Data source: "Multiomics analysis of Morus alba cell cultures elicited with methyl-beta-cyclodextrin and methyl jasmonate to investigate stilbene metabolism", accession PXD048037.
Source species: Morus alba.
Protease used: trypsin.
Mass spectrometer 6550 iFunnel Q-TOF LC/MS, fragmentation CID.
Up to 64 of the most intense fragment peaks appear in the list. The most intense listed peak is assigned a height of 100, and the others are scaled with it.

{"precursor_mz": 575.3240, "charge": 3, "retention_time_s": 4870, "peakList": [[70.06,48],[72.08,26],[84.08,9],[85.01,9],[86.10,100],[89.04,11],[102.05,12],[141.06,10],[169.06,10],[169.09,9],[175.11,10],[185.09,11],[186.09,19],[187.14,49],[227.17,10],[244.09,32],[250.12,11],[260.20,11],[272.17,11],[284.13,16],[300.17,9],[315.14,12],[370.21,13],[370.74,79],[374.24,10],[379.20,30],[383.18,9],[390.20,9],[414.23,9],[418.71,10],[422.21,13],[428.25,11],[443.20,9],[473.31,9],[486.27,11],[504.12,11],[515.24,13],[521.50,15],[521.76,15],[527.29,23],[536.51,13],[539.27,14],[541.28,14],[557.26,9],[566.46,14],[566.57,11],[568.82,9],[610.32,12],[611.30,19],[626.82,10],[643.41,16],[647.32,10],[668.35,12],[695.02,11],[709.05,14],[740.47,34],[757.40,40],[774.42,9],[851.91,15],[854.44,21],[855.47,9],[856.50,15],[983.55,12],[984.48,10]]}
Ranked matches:
1. ANLSELLGADPAVVNLK: near certain, 99%
Mods: none
Elemental formula: C76H130N20O25
Precursor mass error: -0.8 ppm
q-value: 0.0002
Observed mass: 1722.950 Da
Labelled peaks: y2 (260.20) | y3 (374.24) | y4 (473.31) | y6 (643.41) | y7 (740.47) | y7(2+) (370.74) | y8(2+) (428.25) | y10 (983.55) | b2 (186.09) | b5 (515.24) | b6-H2O (610.32) | b6-NH3 (611.30) | int GAD (244.09) | int ADP (284.13) | imm. P (70.06) | imm. V (72.08) | imm. K-NH3 (84.08) | imm. L/I (86.10)